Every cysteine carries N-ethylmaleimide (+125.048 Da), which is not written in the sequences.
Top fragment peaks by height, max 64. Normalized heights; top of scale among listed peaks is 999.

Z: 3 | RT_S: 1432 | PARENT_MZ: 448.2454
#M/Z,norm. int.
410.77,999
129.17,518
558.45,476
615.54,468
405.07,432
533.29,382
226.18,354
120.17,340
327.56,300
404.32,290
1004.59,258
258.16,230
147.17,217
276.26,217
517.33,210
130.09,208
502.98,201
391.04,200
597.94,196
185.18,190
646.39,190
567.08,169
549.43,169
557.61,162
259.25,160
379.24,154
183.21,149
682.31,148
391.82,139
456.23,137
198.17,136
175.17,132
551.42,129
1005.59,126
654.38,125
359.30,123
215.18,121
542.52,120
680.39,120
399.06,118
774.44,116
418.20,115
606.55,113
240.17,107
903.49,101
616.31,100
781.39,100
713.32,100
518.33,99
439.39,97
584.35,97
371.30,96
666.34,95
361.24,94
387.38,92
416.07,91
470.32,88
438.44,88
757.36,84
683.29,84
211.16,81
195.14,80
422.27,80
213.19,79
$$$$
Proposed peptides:
1. LPQTEQELKEK (confident, 99%)
Formula: C58H99N15O21
Calculated mass: 1341.7140 Da
Protein's organism: Homo sapiens
Neutral mass: 1341.714 Da
Fragment matches: 129.17 (y1-H2O+), 147.17 (y1+), 183.21 (a2+), 211.16 (b2+), 258.16 (y2-H2O+), 276.26 (y2+), 404.32 (y3+), 410.77 (y10+++), 422.27 (b4-H2O+), 470.32 (b8++), 502.98 (y8++), 517.33 (y4+), 567.08 (y9++), 615.54 (y10++), 646.39 (y5+), 774.44 (y6+), 903.49 (y7+), 1004.59 (y8+), 1005.59 (y8+ iso1)

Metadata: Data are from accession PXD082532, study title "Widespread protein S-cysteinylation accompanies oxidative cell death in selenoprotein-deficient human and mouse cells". Species in the dataset: Homo sapiens and Mus musculus. The sample: extract: in-gel tryptic digest. Protein cleavage by trypsin. The instrument was Orbitrap Fusion Lumos, and the fragmentation method was HCD. The fragment scans are low resolution (about ±0.5 m/z).